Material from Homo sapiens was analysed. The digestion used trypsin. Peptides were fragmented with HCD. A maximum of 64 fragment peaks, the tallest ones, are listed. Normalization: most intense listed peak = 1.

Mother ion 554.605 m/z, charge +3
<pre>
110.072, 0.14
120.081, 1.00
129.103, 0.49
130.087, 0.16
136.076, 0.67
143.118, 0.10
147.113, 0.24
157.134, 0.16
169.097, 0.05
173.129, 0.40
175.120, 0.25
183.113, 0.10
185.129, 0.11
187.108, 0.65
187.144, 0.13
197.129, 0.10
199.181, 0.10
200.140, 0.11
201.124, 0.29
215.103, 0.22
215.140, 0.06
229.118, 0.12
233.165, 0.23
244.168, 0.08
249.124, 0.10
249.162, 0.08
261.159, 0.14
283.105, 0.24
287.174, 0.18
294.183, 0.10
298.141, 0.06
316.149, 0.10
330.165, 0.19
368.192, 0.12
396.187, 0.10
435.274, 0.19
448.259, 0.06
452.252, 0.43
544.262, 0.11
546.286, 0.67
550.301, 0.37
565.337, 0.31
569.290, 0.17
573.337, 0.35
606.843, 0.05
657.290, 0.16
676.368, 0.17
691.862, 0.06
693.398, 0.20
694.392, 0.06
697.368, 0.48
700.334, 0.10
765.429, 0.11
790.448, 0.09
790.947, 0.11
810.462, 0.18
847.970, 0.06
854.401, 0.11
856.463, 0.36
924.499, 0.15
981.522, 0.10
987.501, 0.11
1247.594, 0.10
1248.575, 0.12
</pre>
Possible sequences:
  N(deam)VTVEMMYQIGTFK [99%]
Elemental formula: C74H116N16O23S2
Calculated mass: 1660.7841 Da
Bonds covered: 11 of 13
From protein: Serpin B11 (SERPINB11, Q96P15)
Position in protein: 209-222
Taxon: Homo sapiens
Order not shown by the fragments: N1-V2, G11-T12
Fragment annotation:
<pre>
110.072, 0.14 ?
120.081, 1.00 imm F
129.103, 0.49 y1-H2O+
130.087, 0.16 y1-NH3+
136.076, 0.67 imm Y
143.118, 0.10 ?
147.113, 0.24 y1+
157.134, 0.16 ?
169.097, 0.05 ?
173.129, 0.40 ?
175.120, 0.25 ?
183.113, 0.10 ?
185.129, 0.11 ?
187.108, 0.65 a2+
187.144, 0.13 ?
197.129, 0.10 ?
199.181, 0.10 ?
200.140, 0.11 ?
201.124, 0.29 ?
215.103, 0.22 b2+
215.140, 0.06 ?
229.118, 0.12 ?
233.165, 0.23 ?
244.168, 0.08 ?
249.124, 0.10 ?
249.162, 0.08 ?
261.159, 0.14 ?
283.105, 0.24 ?
287.174, 0.18 ?
294.183, 0.10 y2+
298.141, 0.06 b3-H2O+
316.149, 0.10 b3+
330.165, 0.19 internal TVE
368.192, 0.12 ?
396.187, 0.10 ?
435.274, 0.19 ?
448.259, 0.06 ?
452.252, 0.43 y4+
544.262, 0.11 b5+
546.286, 0.67 ?
550.301, 0.37 ?
565.337, 0.31 y5+
569.290, 0.17 ?
573.337, 0.35 ?
606.843, 0.05 ?
657.290, 0.16 b6-H2O+
676.368, 0.17 y6-NH3+
691.862, 0.06 ?
693.398, 0.20 y6+
694.392, 0.06 ?
697.368, 0.48 ?
700.334, 0.10 ?
765.429, 0.11 ?
790.448, 0.09 ?
790.947, 0.11 ?
810.462, 0.18 ?
847.970, 0.06 ?
854.401, 0.11 ?
856.463, 0.36 y7+
924.499, 0.15 ?
981.522, 0.10 ?
987.501, 0.11 y8+
1247.594, 0.10 y10+
1248.575, 0.12 ?
</pre>